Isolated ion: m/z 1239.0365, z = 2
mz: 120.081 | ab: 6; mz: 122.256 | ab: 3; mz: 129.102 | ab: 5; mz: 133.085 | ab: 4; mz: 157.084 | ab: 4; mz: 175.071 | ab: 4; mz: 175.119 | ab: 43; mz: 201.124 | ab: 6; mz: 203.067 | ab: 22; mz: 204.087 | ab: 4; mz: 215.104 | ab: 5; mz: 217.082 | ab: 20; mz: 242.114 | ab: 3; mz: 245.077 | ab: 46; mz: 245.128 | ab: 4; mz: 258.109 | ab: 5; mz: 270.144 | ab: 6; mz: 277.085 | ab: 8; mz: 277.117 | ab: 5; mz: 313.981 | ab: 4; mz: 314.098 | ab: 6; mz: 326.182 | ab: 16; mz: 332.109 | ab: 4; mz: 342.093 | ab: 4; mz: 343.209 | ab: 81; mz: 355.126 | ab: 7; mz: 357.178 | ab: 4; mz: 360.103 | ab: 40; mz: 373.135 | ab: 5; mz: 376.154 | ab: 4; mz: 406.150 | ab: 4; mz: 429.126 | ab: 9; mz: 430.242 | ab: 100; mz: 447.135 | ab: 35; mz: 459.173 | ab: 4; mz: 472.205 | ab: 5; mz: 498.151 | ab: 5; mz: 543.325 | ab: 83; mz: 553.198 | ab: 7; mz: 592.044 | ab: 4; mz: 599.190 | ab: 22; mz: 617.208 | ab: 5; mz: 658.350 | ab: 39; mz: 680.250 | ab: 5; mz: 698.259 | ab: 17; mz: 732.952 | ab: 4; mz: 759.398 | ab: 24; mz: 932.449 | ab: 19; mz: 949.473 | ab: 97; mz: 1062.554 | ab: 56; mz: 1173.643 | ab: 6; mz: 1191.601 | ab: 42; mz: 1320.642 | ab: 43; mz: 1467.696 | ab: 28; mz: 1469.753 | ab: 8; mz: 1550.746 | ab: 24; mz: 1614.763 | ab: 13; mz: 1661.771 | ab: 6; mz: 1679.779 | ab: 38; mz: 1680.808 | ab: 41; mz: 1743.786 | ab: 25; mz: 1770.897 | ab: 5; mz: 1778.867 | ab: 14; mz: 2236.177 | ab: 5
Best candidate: DEDSSTVEM[Oxidation]FEEIW[Trp->Kynurenin]TDISPAR [good]
Molecular formula: C104H157N25O43S
Precursor error: -0.1 ppm
Matched intensity: 79%
Bonds covered: 14 of 20
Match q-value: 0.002
Precursor neutral mass: 2476.058 Da
Stretches of unproven order: D1-E2, S5-V7, E8-F10, P19-A20
Peak labels:
  120.08 immonium F
  175.07 internal SS
  175.12 y1
  201.12 internal TV
  203.07 internal DS
  217.08 a2
  245.08 b2
  277.09 internal EM[Oxidation]
  277.12 internal FE
  326.18 y3-NH3
  332.11 a3
  342.09 b3-H2O
  343.21 y3
  360.10 b3
  376.15 internal VEM[Oxidation]
  429.13 b4-H2O
  430.24 y4
  447.14 b4
  543.33 y5
  553.20 internal EM[Oxidation]FE
  617.21 b6-H2O
  658.35 y6
  759.40 y7
  932.45 y8-NH3
  949.47 y8
  1062.55 y9
  1191.60 y10
  1320.64 y11
  1550.75 y13-CH4SO
  1679.78 y14-CH4SO
  1743.79 y14
  1778.87 y15-CH4SO

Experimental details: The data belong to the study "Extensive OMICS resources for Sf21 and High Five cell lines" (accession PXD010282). Organisms in this study: Spodoptera frugiperda and Trichoplusia ni. Sample conditions: strain: Sf21; material: cells; extract: tryptic peptides, high pH reversed-phase prefractionated; method: MaxQuant Andromeda peak list, HCD FTMS. The sample was digested using trypsin. The software merged each recognised isotope cluster into one peak at charge 1.